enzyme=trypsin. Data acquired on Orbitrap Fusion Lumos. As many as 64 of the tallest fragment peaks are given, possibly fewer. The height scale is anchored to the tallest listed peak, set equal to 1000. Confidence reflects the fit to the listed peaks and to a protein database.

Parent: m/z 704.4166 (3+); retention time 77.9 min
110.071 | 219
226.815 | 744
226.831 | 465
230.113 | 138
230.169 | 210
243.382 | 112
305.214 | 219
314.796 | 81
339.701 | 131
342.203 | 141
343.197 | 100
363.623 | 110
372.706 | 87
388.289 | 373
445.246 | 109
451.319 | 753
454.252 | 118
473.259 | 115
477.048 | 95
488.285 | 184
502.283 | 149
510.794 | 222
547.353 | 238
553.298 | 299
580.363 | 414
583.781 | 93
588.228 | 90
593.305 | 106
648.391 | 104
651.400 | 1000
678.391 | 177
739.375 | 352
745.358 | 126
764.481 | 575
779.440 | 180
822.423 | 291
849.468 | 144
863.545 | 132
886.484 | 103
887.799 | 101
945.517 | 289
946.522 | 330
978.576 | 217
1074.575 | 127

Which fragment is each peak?
  451.319 y1
  580.363 y2
  651.400 y3
  764.481 y4
  863.545 y5
  978.576 y6
  678.391 b3
  339.701 b3^2+
  779.440 b4
  454.252 b5^2+
  510.794 b6^2+
  445.246 b5-H2O^2+
  502.283 b6-NH3^2+
  230.113 internal TQ
  342.203 internal LID
  343.197 internal TQL
  547.353 internal NK[TMTpro]
  305.214 tag ion

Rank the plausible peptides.
MNK[TMTpro]TQLIDVIAEK[TMTpro], probability 99%

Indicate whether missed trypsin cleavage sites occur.
The count is 1, after K3.

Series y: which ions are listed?
y1, y2, y3, y4, y5 and y6.

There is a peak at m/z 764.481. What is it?
The signal at m/z 764.481 is annotated y4: the last 4 residues (IAEK), charge 1+.

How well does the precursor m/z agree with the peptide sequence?
The mass error is -1.8 ppm, as the calculated m/z is 704.4178.